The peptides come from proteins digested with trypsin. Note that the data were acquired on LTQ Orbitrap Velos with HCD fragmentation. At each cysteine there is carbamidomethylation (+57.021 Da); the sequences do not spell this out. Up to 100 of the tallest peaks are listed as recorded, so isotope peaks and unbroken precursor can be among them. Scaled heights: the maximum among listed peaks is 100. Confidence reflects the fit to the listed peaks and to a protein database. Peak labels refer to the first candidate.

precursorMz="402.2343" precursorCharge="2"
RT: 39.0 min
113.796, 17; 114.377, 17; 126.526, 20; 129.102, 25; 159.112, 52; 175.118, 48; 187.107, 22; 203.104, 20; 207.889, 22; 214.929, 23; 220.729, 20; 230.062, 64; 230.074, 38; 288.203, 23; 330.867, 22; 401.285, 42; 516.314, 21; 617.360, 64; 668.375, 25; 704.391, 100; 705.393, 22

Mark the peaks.
175.118 y1 +R, 288.203 y2 +L, 516.314 y4 +DL, 617.360 y5 +T, 704.391 y6 +S, 187.107 b2 +VS, 159.112 a2, 705.393 y6 13C

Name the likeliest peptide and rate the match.
VSTDLLR, 99%

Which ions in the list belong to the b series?
b2.

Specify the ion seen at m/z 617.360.
The ion y5 accounts for m/z 617.360: the last 5 residues (TDLLR), charge 1+.